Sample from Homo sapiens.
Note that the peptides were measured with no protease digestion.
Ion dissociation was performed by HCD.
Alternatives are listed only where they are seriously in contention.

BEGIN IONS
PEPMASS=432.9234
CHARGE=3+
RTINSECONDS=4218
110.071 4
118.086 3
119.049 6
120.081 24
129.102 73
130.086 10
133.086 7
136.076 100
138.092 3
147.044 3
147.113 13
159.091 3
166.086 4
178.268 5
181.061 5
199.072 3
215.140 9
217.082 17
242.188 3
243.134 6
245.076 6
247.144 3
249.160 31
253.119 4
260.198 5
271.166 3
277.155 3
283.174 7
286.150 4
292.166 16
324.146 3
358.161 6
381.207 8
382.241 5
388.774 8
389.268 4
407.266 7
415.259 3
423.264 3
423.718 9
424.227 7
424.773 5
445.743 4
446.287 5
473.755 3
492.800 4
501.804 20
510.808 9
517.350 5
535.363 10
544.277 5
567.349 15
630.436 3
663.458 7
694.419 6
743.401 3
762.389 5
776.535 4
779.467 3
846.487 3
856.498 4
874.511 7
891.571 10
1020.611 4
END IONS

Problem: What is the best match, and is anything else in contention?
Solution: {"YIEDLKKFLK": "99%"}

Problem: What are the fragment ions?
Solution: y1 = 147.113, y2 = 260.198, y3 = 407.266, y4 = 535.363, y5 = 663.458, y6 = 776.535, y6^2+ = 388.774, y7 = 891.571, y7^2+ = 446.287, y8 = 1020.611, y8^2+ = 510.808, y9^2+ = 567.349, b2 = 277.155, y1-H2O = 129.102, y1-NH3 = 130.086, y2-H2O = 242.188, y4-H2O = 517.350, y8-H2O^2+ = 501.804, a2 = 249.160, int. IE-CO = 215.140, int. ED-CO = 217.082, int. IE = 243.134, int. ED = 245.076, int. IED = 358.161, imm F = 120.081, imm Y = 136.076